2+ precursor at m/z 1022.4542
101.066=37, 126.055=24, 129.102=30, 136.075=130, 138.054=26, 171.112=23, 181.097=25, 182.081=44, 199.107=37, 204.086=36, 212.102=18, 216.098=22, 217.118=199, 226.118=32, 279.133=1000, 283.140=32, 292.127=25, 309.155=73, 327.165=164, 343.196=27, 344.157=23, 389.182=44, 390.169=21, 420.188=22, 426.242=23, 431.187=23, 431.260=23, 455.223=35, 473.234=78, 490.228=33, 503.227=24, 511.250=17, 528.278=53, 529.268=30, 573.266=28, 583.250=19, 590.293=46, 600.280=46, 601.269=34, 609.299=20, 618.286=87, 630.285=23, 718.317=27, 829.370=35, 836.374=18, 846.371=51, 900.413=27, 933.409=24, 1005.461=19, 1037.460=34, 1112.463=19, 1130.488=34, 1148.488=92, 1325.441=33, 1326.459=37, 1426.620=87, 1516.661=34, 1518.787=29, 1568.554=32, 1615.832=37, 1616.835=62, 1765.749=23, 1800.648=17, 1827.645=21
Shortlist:
1. GAYPTQPGQGYSQQSSQPY, 90%
Modified residues: none | Molecular formula: C89H126N24O32 | Mass error: -1.5 ppm | Measured neutral mass: 2042.894 Da | Order not fixed by the main ion series: G1-Y3, P7-Q9, G10-Q17
Fragment assignments:
182.081 → y_1
279.133 → y_2
1426.620 → y_13
292.127 → b_3
389.182 → b_4
490.228 → b_5
618.286 → b_6
900.413 → b_9
390.169 → y_3-NH3
600.280 → b_6-H2O
590.293 → a_6
171.112 → internal PT-CO
181.097 → internal PT-H2O
199.107 → internal PT
216.098 → internal SQ
226.118 → internal QP
283.140 → internal QPG
309.155 → internal PTQ-H2O
327.165 → internal PTQ
344.157 → internal SQQ
431.187 → internal SQQS
503.227 → internal PGQGY
609.299 → internal PTQPGQ
136.075 → Imm-Y

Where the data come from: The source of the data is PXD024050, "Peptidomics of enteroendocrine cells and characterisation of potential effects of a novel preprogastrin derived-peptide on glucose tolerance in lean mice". Derived from Mus musculus. Take into account that no protease digestion was applied to these peptides. Recorded on Q Exactive.